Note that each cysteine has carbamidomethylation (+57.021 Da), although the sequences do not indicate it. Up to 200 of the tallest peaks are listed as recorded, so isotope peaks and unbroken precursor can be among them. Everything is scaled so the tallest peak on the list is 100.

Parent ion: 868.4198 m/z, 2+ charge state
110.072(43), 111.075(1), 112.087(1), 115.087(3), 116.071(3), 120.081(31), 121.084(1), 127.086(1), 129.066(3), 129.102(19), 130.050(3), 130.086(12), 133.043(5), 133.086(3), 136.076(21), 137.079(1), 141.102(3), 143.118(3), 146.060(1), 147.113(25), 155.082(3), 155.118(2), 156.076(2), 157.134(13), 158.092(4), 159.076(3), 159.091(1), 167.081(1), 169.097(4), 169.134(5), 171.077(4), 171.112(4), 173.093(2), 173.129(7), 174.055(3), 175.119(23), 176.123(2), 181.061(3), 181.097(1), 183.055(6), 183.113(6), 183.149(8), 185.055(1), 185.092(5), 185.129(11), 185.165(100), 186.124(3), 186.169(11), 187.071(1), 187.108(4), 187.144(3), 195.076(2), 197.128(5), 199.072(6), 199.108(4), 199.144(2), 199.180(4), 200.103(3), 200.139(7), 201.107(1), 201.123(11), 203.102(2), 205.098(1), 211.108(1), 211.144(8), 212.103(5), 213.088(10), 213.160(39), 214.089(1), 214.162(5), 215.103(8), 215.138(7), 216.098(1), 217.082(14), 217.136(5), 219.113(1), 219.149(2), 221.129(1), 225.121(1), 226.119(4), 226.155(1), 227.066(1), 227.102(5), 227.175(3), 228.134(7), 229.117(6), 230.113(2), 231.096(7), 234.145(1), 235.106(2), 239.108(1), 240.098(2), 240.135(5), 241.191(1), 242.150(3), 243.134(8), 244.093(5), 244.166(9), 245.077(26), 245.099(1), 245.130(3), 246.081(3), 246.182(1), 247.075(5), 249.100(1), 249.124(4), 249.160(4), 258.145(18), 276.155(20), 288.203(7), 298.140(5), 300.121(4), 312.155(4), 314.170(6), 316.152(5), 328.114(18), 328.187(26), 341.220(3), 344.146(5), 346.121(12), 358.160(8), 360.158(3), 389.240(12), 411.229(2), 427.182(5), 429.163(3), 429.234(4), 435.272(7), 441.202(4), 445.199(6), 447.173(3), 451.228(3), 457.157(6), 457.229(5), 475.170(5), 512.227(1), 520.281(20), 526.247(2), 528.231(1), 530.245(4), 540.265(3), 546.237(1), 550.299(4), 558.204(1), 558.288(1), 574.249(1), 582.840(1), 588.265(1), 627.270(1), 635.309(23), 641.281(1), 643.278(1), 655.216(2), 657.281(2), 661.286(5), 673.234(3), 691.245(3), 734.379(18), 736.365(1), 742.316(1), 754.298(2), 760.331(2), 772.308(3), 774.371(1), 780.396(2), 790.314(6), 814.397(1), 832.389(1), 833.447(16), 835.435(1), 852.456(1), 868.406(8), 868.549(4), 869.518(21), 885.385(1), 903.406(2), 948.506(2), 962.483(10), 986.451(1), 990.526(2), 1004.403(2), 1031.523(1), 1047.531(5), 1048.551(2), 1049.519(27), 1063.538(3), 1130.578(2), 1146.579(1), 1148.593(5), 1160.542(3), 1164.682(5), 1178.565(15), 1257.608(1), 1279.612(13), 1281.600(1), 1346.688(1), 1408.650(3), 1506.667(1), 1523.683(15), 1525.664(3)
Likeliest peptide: LVDETESEVVDMIEK [confident]
Mods: none
Chemical formula: C73H122N16O30S
Precursor error: +1.0 ppm
Share of listed intensity explained: 50%
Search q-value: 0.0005
Neutral mass: 1734.825 Da
Specificity: one end was not made by the enzyme
Residues whose order the peaks leave open: L1-V2
Peak labels:
129.102: y1-H2O
130.086: y1-NH3
147.113: y1
185.165: a2
186.169: a2 iso1
187.108: int(VD-CO)
199.072: int(ES-H2O)
199.144: int(VV)
201.123: int(EV-CO)
203.102: int(ET-CO)
211.108: int(EV-H2O)
213.088: int(ET-H2O)
213.160: b2
214.089: int(ET-H2O) iso1
214.162: b2 iso1
215.103: int(VD)
215.138: int(IE-CO)
217.082: int(ES)
227.066: int(DE-H2O)
229.117: int(EV)
231.096: int(ET)
243.134: int(IE)
245.077: int(DE)
246.081: int(DE) iso1
247.075: int(DM)
258.145: y2-H2O
276.155: y2
298.140: int(SEV-H2O)
314.170: int(VVD)
316.152: int(SEV)
328.187: b3
344.146: int(VDE)
360.158: int(DMI)
389.240: y3
429.234: a4
447.173: int(ETES)
457.229: b4
475.170: int(DETE)
520.281: y4
540.265: b5-H2O
635.309: y5
734.379: y6
833.447: y7
885.385: b8-H2O
962.483: y8
1049.519: y9
1160.542: y10-H2O
1178.565: y10
1279.612: y11
1408.650: y12
1506.667: y13-NH3
1523.683: y13

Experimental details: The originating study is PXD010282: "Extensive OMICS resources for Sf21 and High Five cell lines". Species in the dataset: Spodoptera frugiperda and Trichoplusia ni. The proteins had been digested by trypsin. Fragments with a clear isotope pattern were recalculated as singly charged ions.